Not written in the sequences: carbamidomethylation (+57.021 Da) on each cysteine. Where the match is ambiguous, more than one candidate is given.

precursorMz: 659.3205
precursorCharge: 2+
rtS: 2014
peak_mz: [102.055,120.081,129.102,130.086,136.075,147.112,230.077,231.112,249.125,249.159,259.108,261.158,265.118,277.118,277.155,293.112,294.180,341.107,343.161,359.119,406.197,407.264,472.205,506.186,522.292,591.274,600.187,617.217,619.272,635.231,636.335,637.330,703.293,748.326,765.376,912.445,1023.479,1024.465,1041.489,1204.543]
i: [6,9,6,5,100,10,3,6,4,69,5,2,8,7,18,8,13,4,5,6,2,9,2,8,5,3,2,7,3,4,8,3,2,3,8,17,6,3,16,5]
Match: LYEFENDLFK
Match probability: 0.99
Formula: C63H88N12O19; Mass error: -1.8 ppm; Intensity explained: 92%; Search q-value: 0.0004
Fragment annotation: 102.055 = imm(E), 120.081 = imm(F), 129.102 = y1-H2O, 130.086 = y1-NH3, 136.075 = imm(Y), 147.112 = y1, 230.077 = ND internal, 249.125 = EF-CO internal, 249.159 = a2, 259.108 = EF-H2O internal, 261.158 = LF internal, 265.118 = YE-CO internal, 277.118 = EF internal, 277.155 = b2, 293.112 = YE internal, 294.180 = y2, 341.107 = END-H2O internal, 343.161 = NDL internal, 359.119 = END internal, 406.197 = b3, 407.264 = y3, 472.205 = ENDL internal, 506.186 = FEND internal, 522.292 = y4, 636.335 = y5, 765.376 = y6, 912.445 = y7, 1023.479 = y8-H2O, 1024.465 = b8, 1041.489 = y8, 1204.543 = y9

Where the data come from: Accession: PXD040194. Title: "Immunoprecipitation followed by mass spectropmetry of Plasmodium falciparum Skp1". The sample was prepared from Plasmodium falciparum 3D7. Digestion protease: trypsin. The mass spectrometer used was Q Exactive HF, with HCD as the fragmentation method.